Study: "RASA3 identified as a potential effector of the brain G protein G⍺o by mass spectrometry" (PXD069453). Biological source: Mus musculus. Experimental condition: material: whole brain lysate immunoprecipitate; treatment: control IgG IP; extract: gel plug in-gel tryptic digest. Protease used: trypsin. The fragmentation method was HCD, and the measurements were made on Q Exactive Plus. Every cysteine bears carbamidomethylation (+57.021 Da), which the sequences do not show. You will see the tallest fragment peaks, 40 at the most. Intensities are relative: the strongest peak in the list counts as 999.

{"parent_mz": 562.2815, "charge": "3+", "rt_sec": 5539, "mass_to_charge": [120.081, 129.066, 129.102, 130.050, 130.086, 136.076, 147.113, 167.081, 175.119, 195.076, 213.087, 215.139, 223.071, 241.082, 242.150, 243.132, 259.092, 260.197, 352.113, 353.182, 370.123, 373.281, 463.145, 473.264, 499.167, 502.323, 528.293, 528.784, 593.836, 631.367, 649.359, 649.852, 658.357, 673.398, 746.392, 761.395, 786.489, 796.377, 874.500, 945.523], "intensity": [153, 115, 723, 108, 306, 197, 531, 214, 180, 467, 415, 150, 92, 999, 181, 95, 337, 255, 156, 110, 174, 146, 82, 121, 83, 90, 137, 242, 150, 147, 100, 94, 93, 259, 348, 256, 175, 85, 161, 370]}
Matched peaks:
129.102: y1-H2O
130.086: y1-NH3
147.113: y1
213.087: a2
215.139: internal EL-CO
223.071: b2-H2O
241.082: b2
242.150: internal LQ
243.132: internal EL
259.092: internal EE
260.197: y2
352.113: b3-H2O
370.123: b3
373.281: y3
473.264: y8^2
499.167: b4
502.323: y4
528.293: y9-H2O^2
528.784: y9-NH3^2
593.836: y10^2
631.367: y5
649.359: y11-H2O^2
658.357: y11^2
746.392: y6
945.523: y8
Ranked matches:
* [Gln->pyro-Glu]-QEEELQAKDEELLK - 0.99
Calculated mass: 1683.8203 Da
Mass error: +1.4 ppm
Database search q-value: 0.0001
Protein: Myosin-10 (Myh10, Q61879)
Residues: 850-863
Taxon: Mus musculus
Precursor neutral mass: 1683.823 Da
Order not fixed by the main ion series: Q1-E2, L5-Q6, A7-K8